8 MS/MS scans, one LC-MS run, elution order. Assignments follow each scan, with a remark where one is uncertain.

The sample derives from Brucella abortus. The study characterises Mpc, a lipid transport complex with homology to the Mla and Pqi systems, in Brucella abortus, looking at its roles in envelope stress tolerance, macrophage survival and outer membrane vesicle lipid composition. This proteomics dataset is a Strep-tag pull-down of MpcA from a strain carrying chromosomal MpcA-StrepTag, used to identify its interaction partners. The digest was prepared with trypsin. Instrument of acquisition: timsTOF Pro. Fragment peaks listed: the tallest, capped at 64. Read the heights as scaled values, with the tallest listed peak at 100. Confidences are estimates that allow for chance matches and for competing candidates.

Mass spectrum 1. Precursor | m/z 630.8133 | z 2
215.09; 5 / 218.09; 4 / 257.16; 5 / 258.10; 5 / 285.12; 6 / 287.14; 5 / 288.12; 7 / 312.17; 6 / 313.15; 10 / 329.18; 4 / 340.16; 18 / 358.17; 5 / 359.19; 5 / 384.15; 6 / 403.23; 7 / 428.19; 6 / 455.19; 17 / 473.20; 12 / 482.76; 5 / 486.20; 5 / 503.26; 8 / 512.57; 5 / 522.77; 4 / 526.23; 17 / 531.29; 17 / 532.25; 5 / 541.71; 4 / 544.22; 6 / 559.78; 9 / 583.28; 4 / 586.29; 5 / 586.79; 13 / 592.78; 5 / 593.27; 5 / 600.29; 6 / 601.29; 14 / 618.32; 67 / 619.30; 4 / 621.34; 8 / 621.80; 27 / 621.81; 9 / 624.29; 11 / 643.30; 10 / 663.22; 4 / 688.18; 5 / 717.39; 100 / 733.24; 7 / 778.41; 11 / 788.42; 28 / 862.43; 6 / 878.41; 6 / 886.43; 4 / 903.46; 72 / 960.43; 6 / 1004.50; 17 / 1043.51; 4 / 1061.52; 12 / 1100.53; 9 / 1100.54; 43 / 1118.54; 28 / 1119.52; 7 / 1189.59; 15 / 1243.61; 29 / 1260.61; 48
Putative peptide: AAGGTN[Deamidated]AVSQEVR - high
Source protein: CydA, cytochrome d ubiquinol oxidase, subunit I (cydA, Q577R6)
Fragment matches:
ion	m/z
y6	717.39
y8	903.46
y5	618.32
precursor	1260.61
y11	1118.54
y7	788.42
b5-H2O	340.16
b6-H2O	455.19
y9	1004.50
y4	531.29
b7-H2O	526.23
y12	1189.59
y5-NH3	601.29
y12-NH3^2	586.79
b6	473.20
y10	1061.52
b8	643.30
y11-H2O	1100.53
y11^2	559.78
precursor-H2O^2	621.81
internal TN[Deamidated]A	288.12
y3	403.23
internal AGGT	287.14
y12-H2O^2	586.29
y2-NH3	257.16
b5	358.17
y8-NH3	886.43
y10-H2O	1043.51

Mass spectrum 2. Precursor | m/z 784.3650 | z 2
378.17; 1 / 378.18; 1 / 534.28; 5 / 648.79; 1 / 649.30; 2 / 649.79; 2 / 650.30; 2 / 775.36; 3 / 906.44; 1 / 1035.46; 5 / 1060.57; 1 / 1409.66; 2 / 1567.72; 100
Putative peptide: SALTC[Carbamidomethyl]ETRN[Deamidated]GVC[Carbamidomethyl]AK - fairly high
Source protein: DNA-directed RNA polymerase subunit beta' (rpoC, Q57CP9)
Fragment matches:
ion	m/z
precursor	1567.72
y5	534.28
precursor-H2O^2	775.36
y12	1409.66
y6	649.30
y11^2	648.79
y8	906.44
y3	378.18

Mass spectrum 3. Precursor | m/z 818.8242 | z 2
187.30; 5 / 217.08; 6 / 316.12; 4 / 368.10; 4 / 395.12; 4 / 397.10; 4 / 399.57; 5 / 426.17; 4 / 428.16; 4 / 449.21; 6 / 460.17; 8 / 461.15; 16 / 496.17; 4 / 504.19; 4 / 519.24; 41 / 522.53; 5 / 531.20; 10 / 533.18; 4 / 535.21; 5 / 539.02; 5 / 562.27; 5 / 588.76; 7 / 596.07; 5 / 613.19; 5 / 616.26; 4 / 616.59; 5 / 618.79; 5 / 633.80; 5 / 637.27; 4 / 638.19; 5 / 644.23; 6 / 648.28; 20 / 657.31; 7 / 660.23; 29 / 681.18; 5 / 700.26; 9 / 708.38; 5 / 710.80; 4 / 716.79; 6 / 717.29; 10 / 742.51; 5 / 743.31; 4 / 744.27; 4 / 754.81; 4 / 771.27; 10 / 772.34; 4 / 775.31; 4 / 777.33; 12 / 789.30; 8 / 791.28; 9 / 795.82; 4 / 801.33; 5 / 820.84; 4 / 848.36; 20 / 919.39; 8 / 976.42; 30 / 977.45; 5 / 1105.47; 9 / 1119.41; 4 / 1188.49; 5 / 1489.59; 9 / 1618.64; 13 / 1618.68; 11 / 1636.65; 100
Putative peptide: SEEN[Deamidated]AEGAAEEAKDGE - high
Source protein: Large ribosomal subunit protein bL25 (rplY, Q57BY2)
Fragment matches:
ion	m/z
precursor	1636.65
y5	519.24
y10	976.42
y6	648.28
y8	848.36
b4	461.15
y7	777.33
b8-H2O	771.27
y11	1105.47
b15	1489.59
y9	919.39
b8	789.30
y12^2	588.76
b14^2	716.79
b2	217.08
y13-H2O^2	637.27
y14^2	710.80
y15^2	775.31
internal EN[Deamidated]A	316.12

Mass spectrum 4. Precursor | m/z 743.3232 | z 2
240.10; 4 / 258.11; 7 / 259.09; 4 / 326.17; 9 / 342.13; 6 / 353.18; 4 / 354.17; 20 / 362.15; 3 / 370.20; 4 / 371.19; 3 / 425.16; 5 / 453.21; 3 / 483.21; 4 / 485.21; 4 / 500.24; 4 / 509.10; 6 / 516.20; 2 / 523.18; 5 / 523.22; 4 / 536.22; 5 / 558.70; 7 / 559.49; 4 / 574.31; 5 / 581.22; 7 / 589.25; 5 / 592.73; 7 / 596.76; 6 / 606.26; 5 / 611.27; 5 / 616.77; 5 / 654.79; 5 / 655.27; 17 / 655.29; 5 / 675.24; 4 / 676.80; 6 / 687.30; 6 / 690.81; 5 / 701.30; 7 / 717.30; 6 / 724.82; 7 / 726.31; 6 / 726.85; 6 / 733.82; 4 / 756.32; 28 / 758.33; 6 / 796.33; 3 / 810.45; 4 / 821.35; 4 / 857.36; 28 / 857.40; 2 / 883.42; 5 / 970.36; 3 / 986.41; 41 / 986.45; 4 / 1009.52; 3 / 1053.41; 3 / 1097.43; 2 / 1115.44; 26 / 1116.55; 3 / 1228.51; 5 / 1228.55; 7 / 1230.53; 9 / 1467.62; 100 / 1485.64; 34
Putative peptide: QQ[Deamidated]IEETTSDYDR - medium / Q[Deamidated]QIEETTSDYDR - very low
The doubt is over which residue is modified.
Source protein: Chaperonin GroEL (groEL, P0CB35)
Fragment matches (first sequence):
ion	m/z
y8	986.41
precursor	1485.64
y7	857.36
y6	756.32
y9	1115.44
b3-NH3	354.17
y5	655.27
y10	1228.55
b2	258.11
b5-H2O	611.27
y10-NH3^2	606.26
b2-H2O	240.10
b3-H2O	353.18
b4-NH3	483.21
b4	500.24
y3	453.21
b3	371.19
y9-H2O	1097.43

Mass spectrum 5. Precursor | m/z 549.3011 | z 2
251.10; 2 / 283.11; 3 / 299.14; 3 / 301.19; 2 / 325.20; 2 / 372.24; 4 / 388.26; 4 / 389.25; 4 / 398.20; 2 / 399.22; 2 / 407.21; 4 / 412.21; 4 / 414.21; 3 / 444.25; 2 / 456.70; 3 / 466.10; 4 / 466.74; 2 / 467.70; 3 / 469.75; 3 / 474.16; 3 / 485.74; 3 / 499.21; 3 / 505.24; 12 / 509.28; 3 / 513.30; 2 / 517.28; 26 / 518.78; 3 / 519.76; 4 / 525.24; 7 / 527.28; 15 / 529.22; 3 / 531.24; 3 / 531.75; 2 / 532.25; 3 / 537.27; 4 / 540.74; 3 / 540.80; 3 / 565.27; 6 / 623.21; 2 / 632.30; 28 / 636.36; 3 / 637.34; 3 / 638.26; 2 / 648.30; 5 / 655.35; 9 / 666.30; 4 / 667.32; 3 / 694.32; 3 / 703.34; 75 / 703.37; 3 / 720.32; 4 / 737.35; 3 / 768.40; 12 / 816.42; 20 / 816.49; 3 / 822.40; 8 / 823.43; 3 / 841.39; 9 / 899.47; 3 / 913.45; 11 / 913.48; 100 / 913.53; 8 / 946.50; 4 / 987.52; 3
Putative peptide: LAPIAN[Deamidated]NLDR - high
Source protein: ABC transporter, periplasmic substrate-binding protein (BruAb1_1026, Q57DA8)
Fragment matches:
ion	m/z
y8	913.48
y6	703.34
y5	632.30
y4	517.28
y7	816.42
precursor-NH3^2	540.80

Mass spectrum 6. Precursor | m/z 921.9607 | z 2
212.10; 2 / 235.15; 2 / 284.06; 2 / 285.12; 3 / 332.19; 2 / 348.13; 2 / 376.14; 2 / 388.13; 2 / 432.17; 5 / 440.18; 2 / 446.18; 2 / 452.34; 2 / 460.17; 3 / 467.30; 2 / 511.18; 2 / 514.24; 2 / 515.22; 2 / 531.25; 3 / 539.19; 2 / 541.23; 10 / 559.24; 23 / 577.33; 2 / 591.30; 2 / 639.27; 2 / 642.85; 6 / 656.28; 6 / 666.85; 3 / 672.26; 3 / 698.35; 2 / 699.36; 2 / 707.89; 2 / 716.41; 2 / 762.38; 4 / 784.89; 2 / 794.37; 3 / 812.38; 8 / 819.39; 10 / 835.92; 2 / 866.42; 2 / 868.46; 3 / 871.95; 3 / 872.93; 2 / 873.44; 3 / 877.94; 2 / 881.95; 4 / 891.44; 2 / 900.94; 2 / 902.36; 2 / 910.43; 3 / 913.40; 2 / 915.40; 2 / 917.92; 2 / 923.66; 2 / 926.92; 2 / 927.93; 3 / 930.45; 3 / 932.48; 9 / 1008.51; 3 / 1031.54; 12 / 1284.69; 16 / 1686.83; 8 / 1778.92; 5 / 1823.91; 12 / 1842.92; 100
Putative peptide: VGN[Deamidated]GTEPGVVIGPM[Oxidation]IEEK - fairly high
Source protein: GabD, succinate-semialdehyde dehydrogenase (gabD, Q57BN6)
Fragment matches:
ion	m/z
precursor	1842.92
b6	559.24
y12	1284.69
y9	1031.54
y7	819.39
b6-H2O	541.23
y8	932.48
b9	812.38
y16	1686.83
y12^2	642.85
b7	656.28
b9-H2O	794.37

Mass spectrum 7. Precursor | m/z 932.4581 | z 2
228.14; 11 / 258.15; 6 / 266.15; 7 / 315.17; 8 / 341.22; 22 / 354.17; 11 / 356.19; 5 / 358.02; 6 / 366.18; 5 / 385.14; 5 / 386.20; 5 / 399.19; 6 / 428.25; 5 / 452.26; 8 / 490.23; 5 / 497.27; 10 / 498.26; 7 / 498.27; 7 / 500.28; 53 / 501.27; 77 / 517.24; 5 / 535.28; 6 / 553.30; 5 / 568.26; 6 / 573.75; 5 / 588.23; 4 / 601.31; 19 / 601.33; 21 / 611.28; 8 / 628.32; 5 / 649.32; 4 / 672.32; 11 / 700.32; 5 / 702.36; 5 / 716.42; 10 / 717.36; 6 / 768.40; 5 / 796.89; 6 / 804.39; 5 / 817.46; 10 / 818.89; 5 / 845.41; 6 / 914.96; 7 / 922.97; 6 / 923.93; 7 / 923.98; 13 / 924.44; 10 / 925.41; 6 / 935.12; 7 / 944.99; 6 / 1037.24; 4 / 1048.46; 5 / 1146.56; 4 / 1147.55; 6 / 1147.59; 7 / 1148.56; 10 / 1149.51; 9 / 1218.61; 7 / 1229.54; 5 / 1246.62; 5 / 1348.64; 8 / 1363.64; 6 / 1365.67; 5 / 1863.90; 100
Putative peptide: LNLSSMASDETLTPQQK selected as M+1 - low
Fragment matches:
ion	m/z
y4	500.28
b3	341.22
y5	601.33
b5-H2O	497.27
b11	1149.51
internal NLS	315.17
y12	1348.64
b5-NH3	498.26
b7	717.36
y10 isotope	1147.55
b13	1363.64
b4	428.25
b6-H2O	628.32
b8	804.39
b10	1048.46
y10	1146.56

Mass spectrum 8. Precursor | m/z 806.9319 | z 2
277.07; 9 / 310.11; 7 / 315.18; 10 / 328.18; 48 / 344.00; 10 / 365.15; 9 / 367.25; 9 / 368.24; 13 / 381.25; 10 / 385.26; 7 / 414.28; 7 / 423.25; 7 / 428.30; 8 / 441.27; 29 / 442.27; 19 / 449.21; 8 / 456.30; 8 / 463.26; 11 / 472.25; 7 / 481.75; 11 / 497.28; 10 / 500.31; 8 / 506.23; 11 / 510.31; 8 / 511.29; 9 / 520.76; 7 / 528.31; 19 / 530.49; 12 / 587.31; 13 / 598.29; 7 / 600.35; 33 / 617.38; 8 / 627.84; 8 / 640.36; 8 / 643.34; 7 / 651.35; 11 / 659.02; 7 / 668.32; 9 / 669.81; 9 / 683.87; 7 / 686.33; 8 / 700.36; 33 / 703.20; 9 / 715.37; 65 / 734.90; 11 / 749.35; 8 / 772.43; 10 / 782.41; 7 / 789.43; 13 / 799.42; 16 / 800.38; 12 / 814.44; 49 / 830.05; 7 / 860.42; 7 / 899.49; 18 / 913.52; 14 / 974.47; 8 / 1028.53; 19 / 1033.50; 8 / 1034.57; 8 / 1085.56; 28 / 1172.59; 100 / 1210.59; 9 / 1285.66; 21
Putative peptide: EVVISGDVVDGSARPL - high
Source protein: ATP-dependent Clp protease ATP-binding subunit ClpX (clpX, Q9L7X5)
Fragment matches:
ion	m/z
y12	1172.59
y7	715.37
y8	814.44
b3	328.18
b7	700.36
y6	600.35
b4	441.27
y11	1085.56
y13	1285.66
b5	528.31
y10	1028.53
b8	799.42
y9	913.52
y3-H2O	367.25
b13-H2O	1210.59
y4	456.30
y13^2	643.34
y14-H2O^2	683.87
b4-H2O	423.25
y3	385.26